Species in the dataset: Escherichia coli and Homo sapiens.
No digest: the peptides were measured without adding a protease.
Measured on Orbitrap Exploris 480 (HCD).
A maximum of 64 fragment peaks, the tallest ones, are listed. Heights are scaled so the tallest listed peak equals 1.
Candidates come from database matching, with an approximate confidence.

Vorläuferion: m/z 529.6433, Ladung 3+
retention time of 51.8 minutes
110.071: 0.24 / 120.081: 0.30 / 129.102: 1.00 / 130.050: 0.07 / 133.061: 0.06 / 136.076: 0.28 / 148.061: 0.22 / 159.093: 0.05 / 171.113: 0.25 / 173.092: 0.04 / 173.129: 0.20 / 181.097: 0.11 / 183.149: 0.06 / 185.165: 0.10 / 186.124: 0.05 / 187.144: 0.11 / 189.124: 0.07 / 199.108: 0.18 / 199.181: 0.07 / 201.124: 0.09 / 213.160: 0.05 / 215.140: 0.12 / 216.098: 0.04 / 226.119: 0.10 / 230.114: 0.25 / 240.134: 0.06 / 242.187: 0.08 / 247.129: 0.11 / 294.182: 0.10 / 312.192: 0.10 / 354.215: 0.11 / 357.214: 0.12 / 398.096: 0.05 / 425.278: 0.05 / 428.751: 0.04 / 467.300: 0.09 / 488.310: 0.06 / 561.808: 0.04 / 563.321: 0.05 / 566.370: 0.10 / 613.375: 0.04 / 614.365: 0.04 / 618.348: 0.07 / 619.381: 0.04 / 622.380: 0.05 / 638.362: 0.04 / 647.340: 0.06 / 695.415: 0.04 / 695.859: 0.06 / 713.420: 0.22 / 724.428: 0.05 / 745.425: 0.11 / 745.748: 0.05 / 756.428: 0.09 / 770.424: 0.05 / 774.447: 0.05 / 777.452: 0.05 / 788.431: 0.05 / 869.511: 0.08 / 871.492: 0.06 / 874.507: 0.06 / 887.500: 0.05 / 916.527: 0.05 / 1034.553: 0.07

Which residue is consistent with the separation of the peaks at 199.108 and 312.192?
With a residue mass of 113.084, leucine or isoleucine (L/I) matches the gap of 113.084.

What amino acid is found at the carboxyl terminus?
It is glutamate (E).

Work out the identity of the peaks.
148.061: y1 +E, 247.129: y2 +V, 488.310: y4 +KL, 713.420: y6 +PQ, 357.214: y6++, 871.492: y8 +GT, 1034.553: y9 +Y, 638.362: y11++ +LK, 745.425: y13++ +TL, 199.108: b2 +PT, 312.192: b3 +L, 425.278: b4 +L, 874.507: b8, 614.365: b11++ +PQK, 130.050: y1-H2O, 695.415: y6-H2O, 181.097: b2-H2O, 294.182: b3-H2O, 756.428: b7-NH3, 428.751: b8-H2O++, 171.113: a2, 354.215: internal-PQK, 467.300: internal-PQKL, 566.370: internal-PQKLV, 136.076: immonium Y

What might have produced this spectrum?
PTLLKYGTPQKLVE - very high, 99%

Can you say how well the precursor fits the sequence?
Compared with the calculated m/z (529.6433), the error amounts to +0.1 ppm.

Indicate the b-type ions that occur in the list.
b2, b3, b4, b8 and b11.

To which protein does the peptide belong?
Thioredoxin domain-containing protein 17 (TXNDC17, Q9BRA2, Homo sapiens), residues 94 to 107.

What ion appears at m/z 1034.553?
mz=1034.553; ion=y9; description=the last 9 residues (YGTPQKLVE), charge 1+